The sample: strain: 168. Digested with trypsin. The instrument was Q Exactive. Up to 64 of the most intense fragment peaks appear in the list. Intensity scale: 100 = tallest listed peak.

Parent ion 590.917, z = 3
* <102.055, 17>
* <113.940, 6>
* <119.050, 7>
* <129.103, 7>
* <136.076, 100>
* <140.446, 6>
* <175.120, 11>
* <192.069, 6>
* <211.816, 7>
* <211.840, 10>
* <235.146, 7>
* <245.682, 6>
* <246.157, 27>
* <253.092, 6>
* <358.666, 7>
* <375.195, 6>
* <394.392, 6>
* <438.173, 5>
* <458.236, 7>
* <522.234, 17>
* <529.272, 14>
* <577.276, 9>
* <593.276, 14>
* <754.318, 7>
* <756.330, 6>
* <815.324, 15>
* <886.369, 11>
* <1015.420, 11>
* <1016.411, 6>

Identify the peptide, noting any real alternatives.
YVDHGQDAEYAM[Oxidation]EAR
Est. probability: 0.99

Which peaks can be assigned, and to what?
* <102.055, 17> [immonium E]
* <113.940, 6> [?]
* <119.050, 7> [?]
* <129.103, 7> [?]
* <136.076, 100> [immonium Y]
* <140.446, 6> [?]
* <175.120, 11> [y1]
* <192.069, 6> [?]
* <211.816, 7> [?]
* <211.840, 10> [?]
* <235.146, 7> [a2]
* <245.682, 6> [?]
* <246.157, 27> [y2]
* <253.092, 6> [internal-DH]
* <358.666, 7> [?]
* <375.195, 6> [y3]
* <394.392, 6> [?]
* <438.173, 5> [internal-DHGQ]
* <458.236, 7> [y4-CH4SO]
* <522.234, 17> [y4]
* <529.272, 14> [y5-CH4SO]
* <577.276, 9> [?]
* <593.276, 14> [y5]
* <754.318, 7> [?]
* <756.330, 6> [y6]
* <815.324, 15> [b7]
* <886.369, 11> [b8]
* <1015.420, 11> [b9]
* <1016.411, 6> [?]

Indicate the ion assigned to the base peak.
m/z 136.076 is identified as immonium Y, representing the immonium ion of tyrosine.

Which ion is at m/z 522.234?
Assignment for m/z 522.234: y4, i.e. the last 4 residues (MEAR), charge 1+.